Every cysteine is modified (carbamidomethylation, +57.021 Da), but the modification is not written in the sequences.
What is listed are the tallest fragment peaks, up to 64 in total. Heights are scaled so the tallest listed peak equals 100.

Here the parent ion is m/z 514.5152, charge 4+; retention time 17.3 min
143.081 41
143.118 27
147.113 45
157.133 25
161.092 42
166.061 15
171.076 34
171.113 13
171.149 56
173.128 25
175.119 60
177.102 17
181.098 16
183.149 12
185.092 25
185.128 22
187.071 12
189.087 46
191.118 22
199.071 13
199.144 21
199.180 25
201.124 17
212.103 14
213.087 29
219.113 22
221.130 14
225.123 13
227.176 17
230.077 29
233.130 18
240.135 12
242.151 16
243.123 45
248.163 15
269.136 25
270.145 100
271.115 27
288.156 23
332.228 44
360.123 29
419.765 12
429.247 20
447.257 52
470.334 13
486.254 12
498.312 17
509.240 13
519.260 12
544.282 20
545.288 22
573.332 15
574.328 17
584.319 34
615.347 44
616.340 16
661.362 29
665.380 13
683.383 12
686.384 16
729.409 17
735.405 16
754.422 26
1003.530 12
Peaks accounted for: {"y(1)+": 147.113, "y(3)+": 332.228, "y(4)+": 447.257, "y(5)+": 584.319, "y(6)+": 683.383, "y(7)+": 754.422, "y(13)+++": 486.254, "b(2)+": 189.087, "b(3)+": 288.156, "y(4)-H2O+": 429.247, "b(2)-H2O+": 171.076, "b(3)-H2O+": 270.145, "a(2)+": 161.092, "PDM[Oxidation] internal": 360.123}
Matches:
  STVVPDM[Oxidation]IGHTFAVHN[Deamidated]GKK [98%]
PTMs: oxidation on M7 and deamidation on N16
Elemental formula: C90H143N25O28S
Monoisotopic mass: 2054.0255 Da
Matched intensity: 33%
Bond coverage: 9 of 18
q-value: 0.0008
Protein: Small ribosomal subunit protein uS19 (rpsS, A0A0K2G9L0)
Protein's organism: Nitrospira moscoviensis
Observed mass: 2054.032 Da

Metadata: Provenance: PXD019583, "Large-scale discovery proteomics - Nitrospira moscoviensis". The sample under study is from Nitrospira moscoviensis. Protein digestion was performed with trypsin. The instrument used was Q Exactive.